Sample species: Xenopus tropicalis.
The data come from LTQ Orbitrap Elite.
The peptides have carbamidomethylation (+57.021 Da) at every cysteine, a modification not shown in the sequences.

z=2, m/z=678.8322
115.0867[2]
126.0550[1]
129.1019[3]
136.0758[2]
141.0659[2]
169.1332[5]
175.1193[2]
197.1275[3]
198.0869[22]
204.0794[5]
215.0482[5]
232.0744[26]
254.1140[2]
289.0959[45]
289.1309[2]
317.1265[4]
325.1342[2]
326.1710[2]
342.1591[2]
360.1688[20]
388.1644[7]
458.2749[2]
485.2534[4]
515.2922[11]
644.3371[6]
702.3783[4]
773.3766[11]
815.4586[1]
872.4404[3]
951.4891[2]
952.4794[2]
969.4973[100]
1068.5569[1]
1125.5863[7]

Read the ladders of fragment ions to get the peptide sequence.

With m/z 678.8322 and charge 2+, the precursor has a neutral mass of 1355.650 Da.

y ladder, starting at 19.018 for water plus a proton, read from the C-terminus:
y1 175.1193: +156.1015 = R
y ion 458.2749: +283.1556 = an unresolved gap
y ion 515.2922: +57.0173 = G
y ion 644.3371: +129.0449 = E
y ion 773.3766: +129.0395 = E
y ion 872.4404: +99.0638 = V
y ion 969.4973: +97.0569 = P
y ion 1068.5569: +99.0596 = V
y ion 1125.5863: +57.0294 = G
From the last y ion to the intact peptide (MH+): 231.07 = a gap, perhaps A + C(+57.02)

The b ions, taken from the N-terminus, build up from a proton (1.007):
b2 232.0744: +231.0671 = a gap, perhaps A + C(+57.02)
b3 289.0959: +57.0215 = G
b4 388.1644: +99.0685 = V

Reading, N- to C-terminus: [gap 231.0671]GVPVEEG[gap 283.1556]R (unresolved stretches are given as masses).

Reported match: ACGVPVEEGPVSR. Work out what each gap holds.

- AC(+57.02): calculated 231.068, observed 231.0671
- PVS: calculated 283.153, observed 283.1556
The peptide's calculated mass is 1355.650 Da.

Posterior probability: 0.99
Peak labels:
169.1332,internal-VP-CO
175.1193,y1
197.1275,internal-VP
204.0794,a2
232.0744,b2
289.0959,b3
317.1265,internal-CGV
326.1710,internal-PVE
360.1688,a4
388.1644,b4
458.2749,y4
485.2534,y9^2+
515.2922,y5
644.3371,y6
773.3766,y7
872.4404,y8
951.4891,y9-H2O
952.4794,y9-NH3
969.4973,y9
1068.5569,y10
1125.5863,y11